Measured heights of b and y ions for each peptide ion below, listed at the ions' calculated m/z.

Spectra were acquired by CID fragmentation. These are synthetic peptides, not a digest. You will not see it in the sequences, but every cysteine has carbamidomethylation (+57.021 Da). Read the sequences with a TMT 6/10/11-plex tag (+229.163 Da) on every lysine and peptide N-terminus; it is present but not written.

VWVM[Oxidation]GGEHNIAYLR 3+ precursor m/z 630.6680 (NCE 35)
329.239/9 "b1"
443.748/55 "y7^2"
451.266/9 "y3"
515.318/18 "b2"
522.303/64 "y4"
536.780/9 "y9^2"
565.291/27 "y10^2"
571.287/18 "b8^2"
614.386/55 "b3"
635.388/36 "y5"
638.809/9 "y11^2"
684.850/36 "b10^2"
688.343/18 "y12^2"
720.369/36 "b11^2"
749.430/100 "y6"
761.422/18 "b4"
781.383/18 "y13^2"
801.900/18 "b12^2"
858.443/27 "b13^2"
886.489/27 "y7"
1004.507/27 "b7"
1129.575/9 "y10"

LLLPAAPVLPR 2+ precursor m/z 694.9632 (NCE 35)
272.172/2 "y2"
343.254/20 "b1"
456.338/41 "b2"
569.422/55 "b3"
581.377/6 "y5"
652.414/3 "y6"
666.475/2 "b4"
723.451/2 "y7"
737.512/4 "b5"
808.549/13 "b6"
820.504/100 "y8"
933.588/25 "y9"
1004.671/4 "b8"
1046.672/24 "y10"
1117.755/6 "b9"

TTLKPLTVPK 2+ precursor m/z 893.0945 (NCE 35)
331.218/3 "b1"
376.276/11 "y1"
432.266/4 "b2"
473.328/100 "y2"
545.350/7 "b3"
556.876/2 "b6^2"
572.397/10 "y3"
607.400/10 "b7^2"
620.923/8 "y7^2"
656.934/16 "b8^2"
673.445/8 "y4"
677.465/4 "y8^2"
705.460/2 "b9^2"
727.989/14 "y9^2"
786.529/2 "y5"
883.581/59 "y6"
902.608/47 "b4"
999.660/1 "b5"
1112.744/10 "b6"
1213.792/19 "b7"
1240.839/9 "y7"
1312.860/50 "b8"
1353.923/2 "y8"
1454.971/3 "y9"

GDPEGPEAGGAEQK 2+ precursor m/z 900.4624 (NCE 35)
287.192/5 "b1"
376.276/11 "y1"
402.219/100 "b2"
499.271/1 "b3"
504.334/2 "y2"
509.772/2 "y8^2"
628.314/30 "b4"
633.377/1 "y3"
685.335/8 "b5"
761.435/1 "y5"
782.388/2 "b6"
818.457/2 "y6"
889.494/2 "y7"
911.431/10 "b7"
982.468/9 "b8"
1039.489/3 "b9"
1096.511/3 "b10"
1115.589/2 "y9"
1167.548/4 "b11"
1172.611/8 "y10"
1296.591/12 "b12"
1398.706/18 "y12"

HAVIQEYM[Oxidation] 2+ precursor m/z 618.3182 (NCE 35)
329.117/47 "y2"
367.229/5 "b1"
389.742/9 "b5^2"
438.266/8 "b2"
454.264/100 "b6^2"
458.159/8 "y3"
535.795/87 "b7^2"
537.335/46 "b3"
586.218/70 "y4"
650.419/66 "b4"
699.302/17 "y5"
778.477/51 "b5"
798.370/3 "y6"
869.407/3 "y7"
907.520/75 "b6"
1070.583/35 "b7"

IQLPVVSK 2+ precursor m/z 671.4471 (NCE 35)
343.254/31 "b1"
376.276/13 "y1"
463.308/28 "y2"
471.313/69 "b2"
562.376/13 "y3"
584.397/81 "b3"
661.445/4 "y4"
681.450/1 "b4"
758.497/100 "y5"
780.518/7 "b5"
871.581/15 "y6"
879.586/8 "b6"
966.619/3 "b7"
999.640/14 "y7"

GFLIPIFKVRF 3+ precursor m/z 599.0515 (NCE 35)
211.132/3 "y3^2"
287.192/5 "b1"
322.187/2 "y2"
389.760/4 "y4^2"
421.256/5 "y3"
434.260/25 "b2"
463.295/11 "y5^2"
519.837/11 "y6^2"
547.344/85 "b3"
568.363/100 "y7^2"
624.905/13 "y8^2"
660.428/92 "b4"
681.447/11 "y9^2"
687.949/40 "b8^2"
737.484/20 "b9^2"
754.981/9 "y10^2"
757.481/2 "b5"
778.514/7 "y4"
815.534/3 "b10^2"
870.565/9 "b6"
925.582/13 "y5"
1038.666/5 "y6"
1135.719/41 "y7"
1248.803/1 "y8"

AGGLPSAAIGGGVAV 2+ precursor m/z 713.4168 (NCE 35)
301.207/25 "b1"
345.213/6 "y4"
459.256/44 "y6"
528.334/75 "b4"
572.340/44 "y7"
625.387/12 "b5"
643.377/37 "y8"
783.456/19 "b7"
854.493/37 "b8"
898.499/37 "y11"
967.577/100 "b9"
1024.599/12 "b10"
1081.620/12 "b11"
1125.626/6 "y14"
1138.642/12 "b12"

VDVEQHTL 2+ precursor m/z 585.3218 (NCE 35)
233.150/2 "y2"
329.239/1 "b1"
370.208/4 "y3"
444.266/11 "b2"
469.251/45 "b6^2"
498.267/29 "y4"
519.775/100 "b7^2"
543.334/4 "b3"
672.377/21 "b4"
726.378/5 "y6"
800.435/36 "b5"
937.494/5 "b6"